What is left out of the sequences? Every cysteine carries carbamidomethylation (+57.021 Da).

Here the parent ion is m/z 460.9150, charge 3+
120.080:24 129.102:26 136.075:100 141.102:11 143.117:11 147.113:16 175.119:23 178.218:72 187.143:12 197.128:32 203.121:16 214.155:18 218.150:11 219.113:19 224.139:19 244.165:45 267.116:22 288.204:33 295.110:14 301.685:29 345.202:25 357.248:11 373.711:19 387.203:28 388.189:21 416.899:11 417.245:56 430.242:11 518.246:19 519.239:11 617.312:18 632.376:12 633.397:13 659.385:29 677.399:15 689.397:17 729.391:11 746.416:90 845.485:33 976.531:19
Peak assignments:
m/z 175.12: y1 +R
m/z 288.20: y2 +L
m/z 417.25: y3 +E
m/z 659.39: y4 +K(+114.04)
m/z 746.42: y5 +S
m/z 373.71: y5^2
m/z 845.49: y6 +V
m/z 976.53: y7 +M
m/z 729.39: y5-17
m/z 224.14: b2-18
m/z 387.20: b3-18
m/z 388.19: b3-17
m/z 518.25: b4-18
m/z 617.31: b5-18
m/z 214.16: a2
m/z 267.12: int(YM-28)
m/z 295.11: int(YM)
m/z 136.08: Y immonium
Sequences that fit: {"QLYMVSK(+114.04)ELR": "99%"}
Modifications: a diglycine remnant of ubiquitin on K7 | Formula: C60H101N17O18S | Calculated monoisotopic mass: 1379.7231 Da | Precursor mass error: +0.0 ppm | Bond coverage: 7 of 9 | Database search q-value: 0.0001 | Protein match: RNA cytosine C(5)-methyltransferase NSUN2 (NSUN2, Q08J23) | Location: 559-568 | Observed mass: 1379.723 Da

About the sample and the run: The sample was taken from Homo sapiens. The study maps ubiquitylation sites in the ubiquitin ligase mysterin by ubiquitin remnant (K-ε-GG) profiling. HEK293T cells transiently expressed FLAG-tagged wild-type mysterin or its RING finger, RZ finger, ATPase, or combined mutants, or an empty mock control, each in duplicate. The sample: strain: HEK293T; material: cells; genotype: mysterin RING finger and ATPase mutant (H4014N/K2426A/K2775A) overexpression; extract: K-ε-GG ubiquitin remnant peptide enrichment. The sample was digested using trypsin. Instrument: Orbitrap Fusion Lumos; fragmentation: HCD.